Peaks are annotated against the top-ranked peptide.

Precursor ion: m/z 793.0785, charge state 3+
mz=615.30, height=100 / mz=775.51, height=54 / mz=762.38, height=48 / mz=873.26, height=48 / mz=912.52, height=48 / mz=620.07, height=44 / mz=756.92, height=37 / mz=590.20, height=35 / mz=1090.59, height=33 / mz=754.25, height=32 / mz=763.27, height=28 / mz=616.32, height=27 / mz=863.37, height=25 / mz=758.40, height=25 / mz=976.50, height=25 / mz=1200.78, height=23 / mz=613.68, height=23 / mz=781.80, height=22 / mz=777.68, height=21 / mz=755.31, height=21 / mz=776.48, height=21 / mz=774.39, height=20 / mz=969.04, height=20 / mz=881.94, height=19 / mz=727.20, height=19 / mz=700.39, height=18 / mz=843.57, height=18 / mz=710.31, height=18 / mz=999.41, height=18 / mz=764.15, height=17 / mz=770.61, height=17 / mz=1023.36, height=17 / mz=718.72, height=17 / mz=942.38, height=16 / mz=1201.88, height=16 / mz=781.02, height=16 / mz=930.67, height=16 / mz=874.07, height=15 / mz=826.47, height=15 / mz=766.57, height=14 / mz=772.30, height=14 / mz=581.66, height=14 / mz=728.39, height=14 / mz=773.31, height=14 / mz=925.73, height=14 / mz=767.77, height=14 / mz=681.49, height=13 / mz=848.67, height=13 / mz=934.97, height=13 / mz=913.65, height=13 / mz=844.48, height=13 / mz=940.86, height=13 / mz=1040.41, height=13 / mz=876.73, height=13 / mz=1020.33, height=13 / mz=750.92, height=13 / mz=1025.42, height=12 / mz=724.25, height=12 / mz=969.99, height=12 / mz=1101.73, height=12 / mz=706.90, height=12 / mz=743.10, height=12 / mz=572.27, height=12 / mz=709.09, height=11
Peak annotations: y6 = 615.30 | y7 +F = 762.38 | y8 +T = 863.37 | y9 +C(cam) = 1023.36 | b6 = 572.27 | b8 +SI = 772.30 | b9 +A = 843.57 | b10 +V = 942.38 | b11 +G = 999.41 | b13++ +LL = 613.68 | b17++ = 881.94 | b18++ +P = 930.67 | b17-H2O++ = 873.26 | y6 iso1 = 616.32 | y7 iso1 = 763.27
First choice: (cam)-SSGVALSIAVGLLEC(cam)TFPNTGAR
P(correct): 0.35

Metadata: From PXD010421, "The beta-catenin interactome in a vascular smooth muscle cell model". Species sampled: Rattus norvegicus. Experimental condition: strain: A10 (ATCC CRL-1476); material: aortic vascular smooth muscle cells; medium: high glucose DMEM with 10% fetal bovine serum; treatment: anti-beta-catenin antibody pull-down; extract: immunoprecipitate eluate. Digestion enzyme: trypsin. Precursors were fragmented using CID; instrument: LTQ Orbitrap Elite. Fragment m/z values are accurate only to about 0.5.